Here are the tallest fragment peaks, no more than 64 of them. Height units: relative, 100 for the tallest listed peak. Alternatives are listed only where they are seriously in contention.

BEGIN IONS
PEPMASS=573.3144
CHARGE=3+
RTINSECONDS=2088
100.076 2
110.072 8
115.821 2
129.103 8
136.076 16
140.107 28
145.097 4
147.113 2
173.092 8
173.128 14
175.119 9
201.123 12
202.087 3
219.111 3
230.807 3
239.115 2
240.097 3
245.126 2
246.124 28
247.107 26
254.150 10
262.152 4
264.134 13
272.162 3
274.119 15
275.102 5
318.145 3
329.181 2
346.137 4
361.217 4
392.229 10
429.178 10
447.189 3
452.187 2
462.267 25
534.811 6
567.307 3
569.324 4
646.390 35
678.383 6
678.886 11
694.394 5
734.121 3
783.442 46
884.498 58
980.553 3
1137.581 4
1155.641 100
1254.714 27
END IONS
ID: QYATVSK[Propionyl]THK[Propionyl]TVSR
P(correct): 90%
Alternative assignments: none close
Monoisotopic mass: 1716.9159 Da; Intensity explained: 75%
Identified fragments: 175.119 is y1, 262.152 is y2, 361.217 is y3, 462.267 is y4, 646.390 is y5, 783.442 is y6, 392.229 is y6++, 884.498 is y7, 534.811 is y8++, 1155.641 is y9, 1254.714 is y10, 678.383 is y11++, 245.126 is y2-NH3, 569.324 is y9-H2O++, 274.119 is b2-H2O, 275.102 is b2-NH3, 346.137 is b3-NH3, 447.189 is b4-NH3, 264.134 is a2, 567.307 is prec-H2O+++, 145.097 is AT-CO internal, 173.092 is AT internal, 173.128 is TV-CO internal, 201.123 is TV internal, 239.115 is TH internal, 254.150 is SK[Propionyl]-H2O internal, 272.162 is SK[Propionyl] internal, 110.072 is Imm-H, 136.076 is Imm-Y

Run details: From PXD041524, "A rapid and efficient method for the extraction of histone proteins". The sample was sourced from Saccharomyces cerevisiae. enzyme=trypsin. MS/MS acquired on Q Exactive HF.